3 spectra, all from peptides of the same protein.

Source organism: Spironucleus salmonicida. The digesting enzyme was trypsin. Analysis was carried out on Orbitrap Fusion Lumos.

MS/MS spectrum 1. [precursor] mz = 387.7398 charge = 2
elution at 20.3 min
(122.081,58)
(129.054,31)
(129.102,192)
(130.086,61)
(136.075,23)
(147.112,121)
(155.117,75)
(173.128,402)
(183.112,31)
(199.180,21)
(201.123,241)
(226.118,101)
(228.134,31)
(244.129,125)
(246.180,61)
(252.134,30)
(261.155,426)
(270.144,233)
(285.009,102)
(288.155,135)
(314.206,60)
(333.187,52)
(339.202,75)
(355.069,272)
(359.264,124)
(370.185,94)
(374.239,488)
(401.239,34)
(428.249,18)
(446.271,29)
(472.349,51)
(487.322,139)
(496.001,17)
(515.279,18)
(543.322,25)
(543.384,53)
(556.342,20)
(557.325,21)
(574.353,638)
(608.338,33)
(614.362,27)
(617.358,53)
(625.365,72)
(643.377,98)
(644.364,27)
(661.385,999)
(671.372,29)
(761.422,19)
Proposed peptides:
#1 LSSILNK, probability 0.99
Assigned peaks:
147.112,y1
261.155,y2
374.239,y3
487.322,y4
574.353,y5
661.385,y6
201.123,b2
288.155,b3
401.239,b4
129.102,y1-H2O
130.086,y1-NH3
244.129,y2-NH3
556.342,y5-H2O
557.325,y5-NH3
643.377,y6-H2O
644.364,y6-NH3
183.112,b2-H2O
270.144,b3-H2O
173.128,a2
228.134,int(LN)
314.206,int(SIL)
428.249,int(SILN)

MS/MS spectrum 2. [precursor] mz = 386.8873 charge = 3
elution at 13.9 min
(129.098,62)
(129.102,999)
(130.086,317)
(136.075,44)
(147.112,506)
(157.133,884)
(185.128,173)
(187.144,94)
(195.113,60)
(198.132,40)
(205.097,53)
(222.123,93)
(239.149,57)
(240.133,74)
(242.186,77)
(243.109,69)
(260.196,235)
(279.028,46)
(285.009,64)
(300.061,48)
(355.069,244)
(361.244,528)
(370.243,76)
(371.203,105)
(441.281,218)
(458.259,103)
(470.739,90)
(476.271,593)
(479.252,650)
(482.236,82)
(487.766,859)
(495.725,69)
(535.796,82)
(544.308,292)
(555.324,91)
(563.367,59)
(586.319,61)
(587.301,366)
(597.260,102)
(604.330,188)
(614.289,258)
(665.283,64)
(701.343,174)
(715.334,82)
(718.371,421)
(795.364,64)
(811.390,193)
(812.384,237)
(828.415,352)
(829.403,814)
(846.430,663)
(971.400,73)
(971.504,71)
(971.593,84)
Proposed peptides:
#1 ALKQNQDTLK, probability 0.99
Assigned peaks:
147.112,y1
260.196,y2
361.244,y3
476.271,y4
604.330,y5
718.371,y6
846.430,y7
487.766,y8 2+
544.308,y9 2+
185.128,b2
441.281,b4
555.324,b5
129.102,y1-H2O
130.086,y1-NH3
242.186,y2-H2O
458.259,y4-H2O
586.319,y5-H2O
587.301,y5-NH3
701.343,y6-NH3
828.415,y7-H2O
829.403,y7-NH3
479.252,y8-NH3 2+
535.796,y9-NH3 2+
157.133,a2
243.109,int(QN)
370.243,int(LKQ)
371.203,int(KQN)

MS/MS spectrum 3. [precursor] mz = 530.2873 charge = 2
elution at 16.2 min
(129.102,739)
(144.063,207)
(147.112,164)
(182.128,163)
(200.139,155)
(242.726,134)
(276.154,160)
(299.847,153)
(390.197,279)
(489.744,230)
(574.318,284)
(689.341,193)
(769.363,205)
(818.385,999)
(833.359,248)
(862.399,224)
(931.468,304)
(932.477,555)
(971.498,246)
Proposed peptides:
#1 KLEDAINEK, probability 0.99
Assigned peaks:
147.112,y1
276.154,y2
390.197,y3
574.318,y5
689.341,y6
818.385,y7
931.468,y8
129.102,y1-H2O

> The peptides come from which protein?
Uncharacterized protein (SS50377_16838, V6LG31).

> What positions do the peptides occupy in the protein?
ALKQNQDTLK (432-441), KLEDAINEK (471-479), LSSILNK (707-713).

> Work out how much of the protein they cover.
The coverage comes to 26 of 1108 residues, or 2%.